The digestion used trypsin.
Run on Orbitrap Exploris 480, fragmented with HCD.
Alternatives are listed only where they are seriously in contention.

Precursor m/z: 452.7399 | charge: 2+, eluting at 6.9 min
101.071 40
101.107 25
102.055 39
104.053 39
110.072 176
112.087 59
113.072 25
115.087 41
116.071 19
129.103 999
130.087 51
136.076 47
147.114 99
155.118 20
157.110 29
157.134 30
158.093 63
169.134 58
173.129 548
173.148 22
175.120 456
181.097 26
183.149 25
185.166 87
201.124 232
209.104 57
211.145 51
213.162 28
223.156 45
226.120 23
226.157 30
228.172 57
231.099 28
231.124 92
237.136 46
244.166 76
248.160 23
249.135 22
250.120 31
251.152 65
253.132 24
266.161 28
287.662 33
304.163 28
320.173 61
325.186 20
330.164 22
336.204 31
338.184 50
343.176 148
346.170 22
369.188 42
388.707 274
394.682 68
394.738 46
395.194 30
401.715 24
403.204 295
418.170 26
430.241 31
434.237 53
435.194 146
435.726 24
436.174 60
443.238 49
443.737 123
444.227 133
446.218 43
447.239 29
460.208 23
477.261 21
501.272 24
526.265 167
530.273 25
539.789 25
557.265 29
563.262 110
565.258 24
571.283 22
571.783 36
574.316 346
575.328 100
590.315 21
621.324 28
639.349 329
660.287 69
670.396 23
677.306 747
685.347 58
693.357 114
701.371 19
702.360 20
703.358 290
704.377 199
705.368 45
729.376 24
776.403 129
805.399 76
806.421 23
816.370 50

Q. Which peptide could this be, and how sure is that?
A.
1. VKNQMER (prob. 99%)

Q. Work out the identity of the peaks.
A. {"677.306": "y5", "175.120": "y1", "403.204": "y6^2", "444.227": "precursor-NH3^2", "443.737": "precursor-H2O^2", "563.262": "y4", "805.399": "y6", "158.093": "y1-NH3", "112.087": "imm R-NH3", "228.172": "b2", "211.145": "b2-NH3", "101.071": "imm Q", "102.055": "imm E", "104.053": "imm M", "157.110": "y1-H2O", "304.163": "y2", "101.107": "imm K", "325.186": "b3-NH3"}

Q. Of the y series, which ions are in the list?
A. y1, y2, y4, y5 and y6.